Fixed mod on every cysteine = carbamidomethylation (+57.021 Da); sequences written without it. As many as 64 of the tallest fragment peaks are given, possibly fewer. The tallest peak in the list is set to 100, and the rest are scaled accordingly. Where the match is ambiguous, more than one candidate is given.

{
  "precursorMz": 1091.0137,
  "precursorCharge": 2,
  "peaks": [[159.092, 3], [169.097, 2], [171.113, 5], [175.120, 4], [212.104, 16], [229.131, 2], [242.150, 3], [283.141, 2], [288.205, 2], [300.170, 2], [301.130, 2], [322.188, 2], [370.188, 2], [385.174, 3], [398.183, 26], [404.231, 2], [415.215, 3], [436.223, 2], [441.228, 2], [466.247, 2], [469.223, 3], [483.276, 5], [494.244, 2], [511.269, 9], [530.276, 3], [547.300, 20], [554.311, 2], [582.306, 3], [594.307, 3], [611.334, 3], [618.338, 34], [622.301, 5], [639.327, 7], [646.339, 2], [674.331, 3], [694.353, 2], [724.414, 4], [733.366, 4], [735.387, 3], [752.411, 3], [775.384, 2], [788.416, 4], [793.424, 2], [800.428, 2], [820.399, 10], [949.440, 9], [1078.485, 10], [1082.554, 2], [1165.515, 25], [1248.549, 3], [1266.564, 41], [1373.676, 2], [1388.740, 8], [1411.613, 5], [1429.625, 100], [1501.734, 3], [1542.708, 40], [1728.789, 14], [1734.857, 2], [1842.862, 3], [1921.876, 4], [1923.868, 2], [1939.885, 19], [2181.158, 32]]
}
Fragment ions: y1 175.120 | y2 322.188 | y4 547.300 | y5 618.338 | y6 733.366 | y7 820.399 | y8 949.440 | y9 1078.485 | y10 1165.515 | y11 1266.564 | y12 1429.625 | y13 1542.708 | y14 1728.789 | y16 1939.885 | b2 171.113 | b3 242.150 | b6 639.327 | b7 752.411 | y4-17 530.276 | y11-18 1248.549 | y12-18 1411.613 | y16-18 1921.876 | b5-17 436.223 | b6-17 622.301 | b7-17 735.387 | a6 611.334 | a7 724.414 | int. AP 169.097 | int. PN 212.104 | int. APN 283.141 | int. WI 300.170 | int. NW 301.130 | int. PNW 398.183 | int. APNW 469.223 | int. PNWI 511.269 | int. PNWIY 674.331 | int. PNWIYT 775.384 | imm W 159.092
Likeliest peptide: GIAPNWIYTSEESDAPQFR (almost certain)
Elemental formula: C98H141N25O32
Theoretical neutral mass: 2180.0174 Da
Error: -2.1 ppm
Explained intensity: 82%
Cleavages seen: 15 of 18
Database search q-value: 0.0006
Measured neutral mass: 2180.013 Da
Order taken from the database: G1-I2, P4-N5, P16-Q17

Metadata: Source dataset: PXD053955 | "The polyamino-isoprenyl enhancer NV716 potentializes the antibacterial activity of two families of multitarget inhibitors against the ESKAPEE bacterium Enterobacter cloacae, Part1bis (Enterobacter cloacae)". Source organism: Enterobacter cloacae. Recorded for this sample: strain: ATCC 23355; material: cell lysate; extract: streptavidin enrichment of click-labelled proteins. Digestion was done with trypsin. The spectra were recorded on Q Exactive Plus. The software merged each recognised isotope cluster into one peak at charge 1.